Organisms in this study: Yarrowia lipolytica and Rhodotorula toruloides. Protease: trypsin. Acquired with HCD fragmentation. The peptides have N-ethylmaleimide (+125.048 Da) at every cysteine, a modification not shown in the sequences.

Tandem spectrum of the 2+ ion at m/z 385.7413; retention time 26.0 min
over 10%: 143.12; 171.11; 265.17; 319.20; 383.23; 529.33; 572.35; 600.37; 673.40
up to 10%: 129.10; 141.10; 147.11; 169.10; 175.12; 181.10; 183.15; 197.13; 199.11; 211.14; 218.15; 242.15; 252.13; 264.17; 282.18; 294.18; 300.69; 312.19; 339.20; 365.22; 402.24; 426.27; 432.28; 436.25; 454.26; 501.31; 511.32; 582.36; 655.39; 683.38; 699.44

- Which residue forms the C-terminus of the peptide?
  That is lysine (K).

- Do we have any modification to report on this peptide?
  No.

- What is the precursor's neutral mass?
  Neutral mass = 2 × (m/z − 1.00728) = 769.468 Da.

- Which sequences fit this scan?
  AVAPITAK - very high

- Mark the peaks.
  {"y1": 147.11, "y2": 218.15, "y3": 319.20, "y4": 432.28, "y5": 529.33, "y5^2+": 265.17, "y6": 600.37, "y6^2+": 300.69, "y7": 699.44, "b2": 171.11, "b3": 242.15, "b4": 339.20, "y1-H2O": 129.10, "y5-H2O": 511.32, "y6-H2O": 582.36, "a2": 143.12, "int(AP-CO)": 141.10, "int(AP)": 169.10, "int(PI-CO)": 183.15, "int(PI)": 211.14, "int(API)": 282.18, "int(PIT-H2O)": 294.18, "int(PIT)": 312.19, "int(APIT)": 383.23}

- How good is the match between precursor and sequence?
  Error in ppm: -2.3 (calculated m/z 385.7422).